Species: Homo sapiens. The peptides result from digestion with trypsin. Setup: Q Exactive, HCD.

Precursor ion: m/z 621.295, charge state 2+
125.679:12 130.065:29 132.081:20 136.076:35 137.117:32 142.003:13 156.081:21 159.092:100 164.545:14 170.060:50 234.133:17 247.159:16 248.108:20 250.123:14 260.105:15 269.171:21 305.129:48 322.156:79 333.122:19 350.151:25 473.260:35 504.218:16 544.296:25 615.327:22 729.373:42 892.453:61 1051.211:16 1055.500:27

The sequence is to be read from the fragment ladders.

Since the precursor at m/z 621.295 has charge 2+, its neutral mass is 1240.575 Da.

We read the y series from the C-terminus, starting from water plus a proton (19.018):
y2 269.171: +250.153 = possibly H + L/I (order not shown)
y4 473.260: +204.089 = possibly F + G (order not shown)
y5 544.296: +71.036 = A
y6 615.327: +71.031 = A
y7 729.373: +114.046 = N
y8 892.453: +163.080 = Y
y9 1055.500: +163.047 = Y
From the last y ion to the intact peptide (MH+): 186.08 = W

So far the sequence reads WYYNAA{204.089}{250.153}, with masses in place of the unread parts.

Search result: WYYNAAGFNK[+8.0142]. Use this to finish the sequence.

204.089: GF, 204.090 by calculation
250.153: NK[+8.0142], 250.152 by calculation
Peptide mass: 1240.576 Da (calculated).

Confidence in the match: high, 99%
Annotation:
  136.076 immonium Y
  137.117 y(1)-H2O
  159.092 immonium W
  269.171 y(2)
  322.156 a(2)
  350.151 b(2)
  473.260 y(4)
  544.296 y(5)
  615.327 y(6)
  729.373 y(7)
  892.453 y(8)
  1055.500 y(9)